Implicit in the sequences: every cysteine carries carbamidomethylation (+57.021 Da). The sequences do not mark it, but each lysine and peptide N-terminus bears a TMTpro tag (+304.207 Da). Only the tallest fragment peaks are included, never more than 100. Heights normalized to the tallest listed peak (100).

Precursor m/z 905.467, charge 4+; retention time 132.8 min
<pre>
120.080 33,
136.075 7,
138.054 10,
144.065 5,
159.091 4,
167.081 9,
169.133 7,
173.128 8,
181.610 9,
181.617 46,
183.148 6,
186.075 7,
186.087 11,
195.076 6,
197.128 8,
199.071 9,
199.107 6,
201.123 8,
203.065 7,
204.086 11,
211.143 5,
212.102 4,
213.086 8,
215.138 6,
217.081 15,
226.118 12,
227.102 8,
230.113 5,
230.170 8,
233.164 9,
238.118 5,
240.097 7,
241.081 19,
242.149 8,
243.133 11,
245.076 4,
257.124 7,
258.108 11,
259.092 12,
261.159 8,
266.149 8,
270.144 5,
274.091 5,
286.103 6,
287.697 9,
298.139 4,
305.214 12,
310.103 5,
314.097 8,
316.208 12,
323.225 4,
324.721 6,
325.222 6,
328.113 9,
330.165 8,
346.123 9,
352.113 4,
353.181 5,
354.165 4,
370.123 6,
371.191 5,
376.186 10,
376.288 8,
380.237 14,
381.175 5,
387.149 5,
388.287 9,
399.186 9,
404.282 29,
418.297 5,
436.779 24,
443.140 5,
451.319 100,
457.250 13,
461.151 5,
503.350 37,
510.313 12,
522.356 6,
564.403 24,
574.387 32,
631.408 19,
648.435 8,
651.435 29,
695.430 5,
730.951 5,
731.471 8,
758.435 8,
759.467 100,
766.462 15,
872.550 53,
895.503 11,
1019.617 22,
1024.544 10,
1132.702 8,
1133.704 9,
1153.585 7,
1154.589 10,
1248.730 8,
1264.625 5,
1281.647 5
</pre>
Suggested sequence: VVAGQIFLDSEESELESSIQEEEDSLK, probability 99%
Modified residues: only the fixed ones | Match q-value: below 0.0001 | From protein: Protein sel-1 homolog 1 (SEL1L, Q9UBV2) | Residues: 54-80 | Taxon: Homo sapiens | Order taken from the database: D9-I19
Explained peaks: {"imm. F": 120.080, "internal SI-CO": 173.128, "internal GQ": 186.087, "internal SE-H2O": 199.071, "internal SI": 201.123, "internal DS": 203.065, "internal EL-CO": 215.138, "internal SE": 217.081, "internal QE-CO": 230.113, "internal IF-CO": 233.164, "internal QE-H2O": 240.097, "internal EE-H2O": 241.081, "internal QI": 242.149, "internal EL": 243.133, "internal ED": 245.076, "internal AGQ": 257.124, "internal QE": 258.108, "internal EE": 259.092, "internal IF": 261.159, "intact tag": 305.214, "internal SEE-H2O": 328.113, "internal SEL": 330.165, "internal SEE": 346.123, "internal IQE-H2O": 353.181, "internal IQE": 371.191, "internal FLD": 376.186, "a1+": 376.288, "internal QEE": 387.149, "b1+": 404.282, "y1+": 451.319, "internal DSEE": 461.151, "b2+": 503.350, "y2+": 564.403, "b3+": 574.387, "b4+": 631.408, "y3+": 651.435, "a5+": 731.471, "b5+": 759.467, "y4+": 766.462, "b6+": 872.550, "y5+": 895.503, "b7+": 1019.617, "y6+": 1024.544, "b8+": 1132.702, "b8+ 13C": 1133.704, "y7+": 1153.585, "y8-NH3+": 1264.625, "y8+": 1281.647}

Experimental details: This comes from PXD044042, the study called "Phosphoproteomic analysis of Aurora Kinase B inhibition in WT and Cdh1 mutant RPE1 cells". Species: Homo sapiens. Conditions of this sample: strain: RPE1; material: cells; tmt mix: wild type and Cdh1 mutant, barasertib and untreated. Digested with trypsin. These are HCD spectra acquired on Orbitrap Eclipse.